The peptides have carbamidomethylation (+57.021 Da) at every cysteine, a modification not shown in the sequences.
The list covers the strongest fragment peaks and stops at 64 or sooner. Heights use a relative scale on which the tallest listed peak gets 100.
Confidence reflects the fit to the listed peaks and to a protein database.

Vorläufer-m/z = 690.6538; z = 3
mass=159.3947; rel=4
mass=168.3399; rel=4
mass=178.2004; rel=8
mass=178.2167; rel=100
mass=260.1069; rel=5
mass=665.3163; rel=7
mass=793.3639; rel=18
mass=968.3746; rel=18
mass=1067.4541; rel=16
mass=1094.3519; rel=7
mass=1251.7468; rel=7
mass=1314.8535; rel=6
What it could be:
1) K(gg)AMGYQPLVTMDDAMER | 90%
Molecular formula: C86H140N24O29S3; Theoretical neutral mass: 2068.9380 Da; Precursor error: +0.7 ppm; Intensity explained: 32%; Bond coverage: 4 of 16; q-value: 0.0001; From protein: Sterol-4-alpha-carboxylate 3-dehydrogenase, decarboxylating (NSDHL, Q15738); Protein positions: 345-361; Protein's organism: Homo sapiens; Measured neutral mass: 2068.940 Da; Order not shown by the fragments: K1-Y5, P7-L8, T10-R17
Assignments: internal AMG at 260.1069, b5 at 665.3163, b6 at 793.3639, y8 at 968.3746, y9 at 1067.4541

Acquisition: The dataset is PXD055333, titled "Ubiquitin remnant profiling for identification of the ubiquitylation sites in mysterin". Origin (species): Homo sapiens. Experimental condition: strain: HEK293T; material: cells; genotype: mysterin RING finger and ATPase mutant (H4014N/K2426A/K2775A) overexpression; extract: K-ε-GG ubiquitin remnant peptide enrichment. Proteins were subjected to digestion with trypsin. Data were collected with HCD fragmentation on Orbitrap Fusion Lumos.